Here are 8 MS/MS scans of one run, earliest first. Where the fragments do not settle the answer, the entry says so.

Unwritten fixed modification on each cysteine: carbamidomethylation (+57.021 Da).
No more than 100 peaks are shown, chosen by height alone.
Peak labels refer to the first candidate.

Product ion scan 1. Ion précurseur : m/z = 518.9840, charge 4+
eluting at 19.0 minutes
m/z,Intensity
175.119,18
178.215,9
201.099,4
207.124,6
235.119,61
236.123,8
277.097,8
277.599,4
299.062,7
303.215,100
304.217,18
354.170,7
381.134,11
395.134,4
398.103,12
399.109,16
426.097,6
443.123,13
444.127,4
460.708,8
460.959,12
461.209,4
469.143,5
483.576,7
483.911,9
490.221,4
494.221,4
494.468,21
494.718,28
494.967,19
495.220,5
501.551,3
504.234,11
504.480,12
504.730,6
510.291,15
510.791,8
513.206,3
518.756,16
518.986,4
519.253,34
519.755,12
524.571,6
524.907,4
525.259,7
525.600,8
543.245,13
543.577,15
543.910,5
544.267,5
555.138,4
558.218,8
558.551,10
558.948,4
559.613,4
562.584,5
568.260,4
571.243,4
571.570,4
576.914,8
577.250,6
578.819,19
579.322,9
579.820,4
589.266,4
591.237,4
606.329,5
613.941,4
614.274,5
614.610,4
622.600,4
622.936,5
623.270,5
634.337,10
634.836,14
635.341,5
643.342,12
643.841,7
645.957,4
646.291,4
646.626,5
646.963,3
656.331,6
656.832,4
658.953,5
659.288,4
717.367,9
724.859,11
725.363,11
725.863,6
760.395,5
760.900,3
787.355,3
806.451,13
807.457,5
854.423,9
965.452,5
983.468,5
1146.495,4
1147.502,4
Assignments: 175.119: y1; 303.215: y2; 806.451: y7; 510.291: y9++; 578.819: y10++; 643.342: y11++; 760.395: y13++; 645.957: y16+++; 235.119: b2; 634.337: y11-H2O++; 634.836: y11-NH3++; 354.170: b3-H2O; 207.124: a2; 518.986: parent++++; 236.123: b2 13C; 304.217: y2 13C; 510.791: y9++ 13C; 579.322: y10++ 13C; 579.820: y10++ 13C2; 635.341: y11-NH3++ 13C; 643.841: y11++ 13C; 646.291: y16+++ 13C; 646.626: y16+++ 13C2; 646.963: y16+++ 13C3; 760.900: y13++ 13C; 807.457: y7 13C
Likeliest peptide: HPHEPHEHGRPPPPDKR with an iron(III) ion in place of three protons (+52.911 Da) (unlocalised) [fairly high]
Observed mass: 2071.907 Da

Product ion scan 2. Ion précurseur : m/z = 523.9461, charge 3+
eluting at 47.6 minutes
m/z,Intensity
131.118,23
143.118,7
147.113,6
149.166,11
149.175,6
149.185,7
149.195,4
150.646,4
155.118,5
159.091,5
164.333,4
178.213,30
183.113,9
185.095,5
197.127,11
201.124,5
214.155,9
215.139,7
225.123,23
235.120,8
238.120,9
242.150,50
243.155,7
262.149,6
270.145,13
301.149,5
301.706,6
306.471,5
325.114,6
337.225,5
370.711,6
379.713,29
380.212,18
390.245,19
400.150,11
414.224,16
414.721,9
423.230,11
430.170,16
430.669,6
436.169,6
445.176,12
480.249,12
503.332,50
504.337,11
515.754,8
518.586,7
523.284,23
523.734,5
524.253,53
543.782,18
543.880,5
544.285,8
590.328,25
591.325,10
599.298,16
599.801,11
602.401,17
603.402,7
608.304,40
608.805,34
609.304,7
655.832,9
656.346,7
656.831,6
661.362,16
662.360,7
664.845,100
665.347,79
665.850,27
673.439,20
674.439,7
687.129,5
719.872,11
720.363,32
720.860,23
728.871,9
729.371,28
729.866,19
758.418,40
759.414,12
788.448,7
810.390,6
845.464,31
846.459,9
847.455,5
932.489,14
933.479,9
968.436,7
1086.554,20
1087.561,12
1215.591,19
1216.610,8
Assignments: 147.113: y1; 390.245: y3; 503.332: y4; 602.401: y5; 301.706: y5++; 673.439: y6; 337.225: y6++; 1086.554: y11; 543.782: y11++; 1215.591: y12; 608.304: y12++; 664.845: y13++; 728.871: y14++; 242.150: b2; 599.298: b5; 968.436: b10; 655.832: y13-H2O++; 719.872: y14-H2O++; 720.363: y14-NH3++; 225.123: b2-NH3; 214.155: a2; 183.113: int. LS-H2O; 201.124: int. LS; 243.155: b2 13C; 504.337: y4 13C; 544.285: y11++ 13C; 603.402: y5 13C; 608.805: y12++ 13C; 609.304: y12++ 13C2; 665.347: y13++ 13C; 665.850: y13++ 13C2; 674.439: y6 13C; 720.860: y14-NH3++ 13C; 1087.561: y11 13C
Likeliest peptide: IQIEDGSGD[Dehydrated]AVLSRK [very low] / IQIEDGS[Dehydrated]GDAVLSRK [very low] / IQIED[Dehydrated]GSGDAVLSRK [very low]
Observed mass: 1568.816 Da

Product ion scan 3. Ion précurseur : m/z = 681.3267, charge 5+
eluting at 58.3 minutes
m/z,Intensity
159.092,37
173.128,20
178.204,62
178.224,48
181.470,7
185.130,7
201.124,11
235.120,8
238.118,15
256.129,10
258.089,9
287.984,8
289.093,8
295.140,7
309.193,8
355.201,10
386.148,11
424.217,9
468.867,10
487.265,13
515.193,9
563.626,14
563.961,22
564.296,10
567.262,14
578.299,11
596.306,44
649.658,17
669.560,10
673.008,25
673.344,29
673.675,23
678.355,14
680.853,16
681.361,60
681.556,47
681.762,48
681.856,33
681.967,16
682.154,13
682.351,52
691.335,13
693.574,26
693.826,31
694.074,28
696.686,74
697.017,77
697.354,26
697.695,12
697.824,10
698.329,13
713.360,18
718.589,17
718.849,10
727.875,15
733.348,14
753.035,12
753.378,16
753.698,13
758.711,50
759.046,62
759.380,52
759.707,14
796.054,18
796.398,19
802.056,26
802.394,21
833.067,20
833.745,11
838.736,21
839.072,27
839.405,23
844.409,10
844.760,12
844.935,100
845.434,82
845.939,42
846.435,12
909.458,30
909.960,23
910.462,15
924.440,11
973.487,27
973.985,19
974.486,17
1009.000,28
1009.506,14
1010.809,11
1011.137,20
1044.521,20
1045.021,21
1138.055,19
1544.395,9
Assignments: 487.265: y4; 713.360: y6; 727.875: y12++; 796.398: y13++; 844.935: y14++; 563.626: y14+++; 909.458: y15++; 973.487: y16++; 1009.000: y17++; 673.008: y17+++; 1044.521: y18++; 696.686: y18+++; 758.711: y19+++; 838.736: y21+++; 924.440: y23+++; 1010.809: y26+++; 256.129: b3-H2O; 355.201: b4-H2O; 173.128: int. TV-CO; 201.124: int. TV; 235.120: int. PH; 258.089: int. PC; 159.092: imm(W); 563.961: y14+++ 13C; 564.296: y14+++ 13C2; 673.344: y17+++ 13C; 673.675: y17+++ 13C2; 697.017: y18+++ 13C; 697.354: y18+++ 13C2; 697.695: y18+++ 13C3; 759.046: y19+++ 13C; 759.380: y19+++ 13C2; 839.072: y21+++ 13C; 839.405: y21+++ 13C2; 845.434: y14++ 13C; 845.939: y14++ 13C2; 846.435: y14++ 13C3; 909.960: y15++ 13C; 910.462: y15++ 13C2; 973.985: y16++ 13C; 974.486: y16++ 13C2; 1009.506: y17++ 13C; 1011.137: y26+++ 13C; 1045.021: y18++ 13C
Likeliest peptide: ATTVTGTPCQ[Ammonia-loss]EWAAQEPHSHRIFTPETNPR [very low]
Observed mass: 3401.597 Da

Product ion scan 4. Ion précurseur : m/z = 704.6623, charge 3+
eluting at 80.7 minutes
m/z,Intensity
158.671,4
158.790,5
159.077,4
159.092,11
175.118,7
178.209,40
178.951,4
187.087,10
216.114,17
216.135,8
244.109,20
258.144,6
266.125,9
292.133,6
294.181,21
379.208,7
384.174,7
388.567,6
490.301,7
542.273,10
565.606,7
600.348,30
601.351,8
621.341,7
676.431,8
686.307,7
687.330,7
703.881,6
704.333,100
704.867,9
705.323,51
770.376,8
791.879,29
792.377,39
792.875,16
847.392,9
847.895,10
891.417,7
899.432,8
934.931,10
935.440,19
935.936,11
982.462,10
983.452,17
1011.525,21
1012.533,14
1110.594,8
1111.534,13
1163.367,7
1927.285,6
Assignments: 294.181: y2; 490.301: y4; 621.341: y5; 983.452: y8; 1111.534: y9; 791.879: y13++; 891.417: y15++; 934.931: y16++; 244.109: b2; 847.392: y14-NH3++; 384.174: b4-H2O; 216.114: a2; 159.092: imm(W); 792.377: y13++ 13C; 792.875: y13++ 13C2; 847.895: y14-NH3++ 13C; 935.440: y16++ 13C; 935.936: y16++ 13C2
Likeliest peptide: GWSAQPTCIKSCDMPVFK [fairly high]
Share of listed intensity explained: 38% | Bond coverage: 8 of 17 | Observed mass: 2110.965 Da

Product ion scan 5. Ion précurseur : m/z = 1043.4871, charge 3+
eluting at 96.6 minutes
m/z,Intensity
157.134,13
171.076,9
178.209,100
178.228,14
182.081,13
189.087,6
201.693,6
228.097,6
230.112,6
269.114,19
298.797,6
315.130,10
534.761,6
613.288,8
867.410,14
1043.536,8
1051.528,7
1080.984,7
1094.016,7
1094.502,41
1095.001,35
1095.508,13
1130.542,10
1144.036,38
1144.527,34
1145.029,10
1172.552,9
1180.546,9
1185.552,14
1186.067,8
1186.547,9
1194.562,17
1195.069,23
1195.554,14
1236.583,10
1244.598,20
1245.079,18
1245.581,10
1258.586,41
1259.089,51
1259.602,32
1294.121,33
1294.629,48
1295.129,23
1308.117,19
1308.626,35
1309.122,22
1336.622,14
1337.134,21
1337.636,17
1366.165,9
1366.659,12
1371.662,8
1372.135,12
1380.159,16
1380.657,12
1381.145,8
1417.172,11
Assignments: 182.081: y1; 269.114: y2; 613.288: y6; 867.410: b14++; 1094.502: b19++; 1144.036: b20++; 1194.562: b21++; 1258.586: b22++; 1308.117: b23++; 1336.622: b24++; 1380.159: b25++; 1185.552: b21-H2O++; 157.134: a2; 171.076: int. ST-H2O; 189.087: int. ST; 230.112: int. TQ; 1095.001: b19++ 13C; 1095.508: b19++ 13C2; 1195.069: b21++ 13C; 1259.089: b22++ 13C; 1308.626: b23++ 13C; 1309.122: b23++ 13C2; 1337.134: b24++ 13C; 1337.636: b24++ 13C2; 1380.657: b25++ 13C
Likeliest peptide: ALTDMQQMRMELERPGGNEVTQVGSTSY [fairly high]
Share of listed intensity explained: 49% | Bond coverage: 10 of 27 | Observed mass: 3127.439 Da

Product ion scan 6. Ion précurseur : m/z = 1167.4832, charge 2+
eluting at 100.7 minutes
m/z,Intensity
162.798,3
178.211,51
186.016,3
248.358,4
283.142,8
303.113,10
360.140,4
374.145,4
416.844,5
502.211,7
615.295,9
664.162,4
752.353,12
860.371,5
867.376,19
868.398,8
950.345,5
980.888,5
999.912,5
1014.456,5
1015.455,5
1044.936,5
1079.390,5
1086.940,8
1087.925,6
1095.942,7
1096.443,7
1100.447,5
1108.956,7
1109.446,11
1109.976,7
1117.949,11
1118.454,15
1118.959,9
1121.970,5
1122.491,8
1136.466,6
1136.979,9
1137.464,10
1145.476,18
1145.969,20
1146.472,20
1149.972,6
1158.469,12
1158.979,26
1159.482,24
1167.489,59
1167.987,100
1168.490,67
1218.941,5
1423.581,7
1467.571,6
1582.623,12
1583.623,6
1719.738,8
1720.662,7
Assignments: 1079.390: y9; 1467.571: y12; 1582.623: y13; 303.113: b3; 374.145: b4; 502.211: b5; 615.295: b6; 752.353: b7; 867.376: b8; 1014.456: b9; 1044.936: b18++; 1108.956: b19++; 1087.925: y18-NH3++; 1100.447: b19-NH3++; 1158.469: parent-H2O++; 1158.979: parent-NH3++; 1167.489: parent++; 1015.455: b9 13C; 1159.482: parent-NH3++ 13C; 1167.987: parent++ 13C; 1168.490: parent++ 13C2; 1583.623: y13 13C
Likeliest peptide: AACAQLHDFLQEYGTQGCQV + a calcium ion in place of two protons (+37.947 Da) (site open) [low]
Observed mass: 2332.952 Da

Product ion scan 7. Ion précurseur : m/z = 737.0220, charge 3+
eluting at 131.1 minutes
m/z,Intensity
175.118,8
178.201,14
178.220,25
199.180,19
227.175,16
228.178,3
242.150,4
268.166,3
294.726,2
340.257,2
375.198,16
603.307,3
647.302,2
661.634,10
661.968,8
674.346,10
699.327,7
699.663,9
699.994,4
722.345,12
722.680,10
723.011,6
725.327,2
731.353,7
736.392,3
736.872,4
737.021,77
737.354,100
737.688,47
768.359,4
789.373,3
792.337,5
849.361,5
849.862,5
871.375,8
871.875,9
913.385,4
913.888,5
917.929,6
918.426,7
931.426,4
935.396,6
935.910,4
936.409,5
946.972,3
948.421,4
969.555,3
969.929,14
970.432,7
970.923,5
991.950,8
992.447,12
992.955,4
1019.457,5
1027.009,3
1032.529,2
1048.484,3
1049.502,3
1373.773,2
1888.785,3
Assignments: nothing assigned
Likeliest peptide: no peptide assigned
Observed mass: 2208.044 Da

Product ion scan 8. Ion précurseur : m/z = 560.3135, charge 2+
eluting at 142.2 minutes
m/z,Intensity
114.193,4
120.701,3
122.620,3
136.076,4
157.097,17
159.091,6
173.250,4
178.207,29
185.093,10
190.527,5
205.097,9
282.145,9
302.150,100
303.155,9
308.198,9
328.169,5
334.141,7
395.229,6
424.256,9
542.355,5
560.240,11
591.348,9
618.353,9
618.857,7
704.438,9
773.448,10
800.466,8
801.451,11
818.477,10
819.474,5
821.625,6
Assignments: 205.097: y1; 302.150: y2; 185.093: b2; 282.145: b3; 395.229: b4; 591.348: b6; 704.438: b7; 818.477: b8; 800.466: b8-H2O; 801.451: b8-NH3; 157.097: a2; 308.198: int. PPL; 424.256: int. PVLN; 159.091: imm(W); 303.155: y2 13C; 819.474: b8 13C
Likeliest peptide: SPPLPVLNPW [high]
Share of listed intensity explained: 68% | Bond coverage: 7 of 9 | Observed mass: 1118.612 Da

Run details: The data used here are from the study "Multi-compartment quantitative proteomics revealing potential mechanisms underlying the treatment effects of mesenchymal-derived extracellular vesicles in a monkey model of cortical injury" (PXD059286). Sample: Macaca mulatta. The sample: material: depleted plasma; health: cortical injury of primary motor cortex; time: 14 days after injury (before second infusion). Digest: trypsin. Instrument = Orbitrap Fusion Lumos; fragmentation = HCD.